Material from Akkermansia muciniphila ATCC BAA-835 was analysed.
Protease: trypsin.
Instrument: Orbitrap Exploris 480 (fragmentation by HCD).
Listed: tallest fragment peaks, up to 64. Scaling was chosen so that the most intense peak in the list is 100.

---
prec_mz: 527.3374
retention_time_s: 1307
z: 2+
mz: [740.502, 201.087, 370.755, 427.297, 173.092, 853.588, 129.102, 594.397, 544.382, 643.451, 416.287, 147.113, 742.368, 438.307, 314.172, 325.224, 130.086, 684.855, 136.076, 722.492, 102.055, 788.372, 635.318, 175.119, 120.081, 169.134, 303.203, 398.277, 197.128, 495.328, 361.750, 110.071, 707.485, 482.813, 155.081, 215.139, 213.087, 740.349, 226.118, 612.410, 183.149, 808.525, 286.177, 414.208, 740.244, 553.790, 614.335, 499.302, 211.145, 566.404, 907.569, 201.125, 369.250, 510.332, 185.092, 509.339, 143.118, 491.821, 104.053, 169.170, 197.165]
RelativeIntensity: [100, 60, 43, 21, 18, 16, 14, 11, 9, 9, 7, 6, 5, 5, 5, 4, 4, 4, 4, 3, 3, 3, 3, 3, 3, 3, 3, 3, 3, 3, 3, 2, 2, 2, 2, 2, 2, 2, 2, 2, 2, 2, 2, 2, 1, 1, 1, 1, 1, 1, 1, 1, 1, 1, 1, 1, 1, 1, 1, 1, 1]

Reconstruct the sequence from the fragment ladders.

The 2+ precursor at m/z 527.3374 corresponds to a neutral mass of 1052.660 Da.

y ions in order from the C-terminus, measured from water plus a proton (19.018):
y1 147.113: +128.095 = K
y? 303.203: +156.090 = a gap consistent with R, or G + V
y? 416.287: +113.084 = L/I
y? 544.382: +128.095 = K
y? 643.451: +99.069 = V
y? 740.502: +97.051 = P
y? 853.588: +113.086 = L/I
Delta (MH+ - last y): 200.08 = a gap consistent with A + E, or C + P

b ladder from the N-terminus, baseline proton = 1.007:
b2 201.087: +200.080 = a gap consistent with A + E, or C + P
b3 314.172: +113.085 = L/I
b? 907.569: +593.397 = a stretch that the mass alone does not identify
What is left from the last b ion to MH+ less water: 128.09 = K

Partial sequence: <gap 200.080>LPVKL<gap 156.090>K. I and L are not distinguished.

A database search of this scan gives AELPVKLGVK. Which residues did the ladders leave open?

200.080: AE, 200.080 by calculation
156.090: GV, 156.090 by calculation
Calculated mass 1052.659 Da; observed 1052.660 Da.

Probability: 0.99
Peak annotations:
147.113  y1
303.203  y3
416.287  y4
544.382  y5
643.451  y6
740.502  y7
370.755  y7^2+
853.588  y8
427.297  y8^2+
491.821  y9^2+
201.087  b2
314.172  b3
907.569  b9
129.102  y1-H2O
130.086  y1-NH3
398.277  y4-H2O
482.813  y9-H2O^2+
173.092  a2
286.177  a3
169.134  int(PV-CO)
183.149  int(LP-CO)
197.128  int(PV)
211.145  int(LP)
325.224  int(PVK)
438.307  int(LPVK)
495.328  int(PVKLG)
594.397  int(PVKLGV)
102.055  immonium E